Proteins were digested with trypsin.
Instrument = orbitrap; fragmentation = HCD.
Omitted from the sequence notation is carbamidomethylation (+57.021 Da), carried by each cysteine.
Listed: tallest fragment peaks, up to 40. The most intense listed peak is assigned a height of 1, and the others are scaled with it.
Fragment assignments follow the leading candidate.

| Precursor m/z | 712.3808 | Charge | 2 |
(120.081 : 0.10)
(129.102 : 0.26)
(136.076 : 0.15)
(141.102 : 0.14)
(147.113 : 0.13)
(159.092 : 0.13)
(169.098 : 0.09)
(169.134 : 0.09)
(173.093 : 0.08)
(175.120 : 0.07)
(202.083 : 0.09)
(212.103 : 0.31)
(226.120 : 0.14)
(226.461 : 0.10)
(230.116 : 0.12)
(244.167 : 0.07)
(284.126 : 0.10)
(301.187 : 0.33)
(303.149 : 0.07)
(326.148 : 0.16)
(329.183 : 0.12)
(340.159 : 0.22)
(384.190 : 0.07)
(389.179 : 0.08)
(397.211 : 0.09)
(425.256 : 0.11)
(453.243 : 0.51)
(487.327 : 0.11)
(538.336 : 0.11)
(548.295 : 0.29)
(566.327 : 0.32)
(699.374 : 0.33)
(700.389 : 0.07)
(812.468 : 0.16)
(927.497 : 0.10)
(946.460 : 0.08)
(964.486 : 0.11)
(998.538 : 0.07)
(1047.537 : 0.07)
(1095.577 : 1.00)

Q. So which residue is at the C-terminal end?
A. That is arginine (R).

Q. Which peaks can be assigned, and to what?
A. y1 at 175.120, y6 at 699.374, y7 at 812.468, y8 at 927.497, y9 at 998.538, y10 at 1095.577, y10++ at 548.295, b2 at 173.093, b3 at 230.116, b4 at 329.183, b3-H2O at 212.103, a4 at 301.187, int(PAD) at 284.126, int(PADL) at 397.211

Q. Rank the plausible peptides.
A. ATGVPADLPQDALR
Reliability: 99%
Lower-ranked matches: n/a

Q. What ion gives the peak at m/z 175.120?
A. Ion: y1. m/z: 175.120. Corresponds to the last residue (R), charge 1+.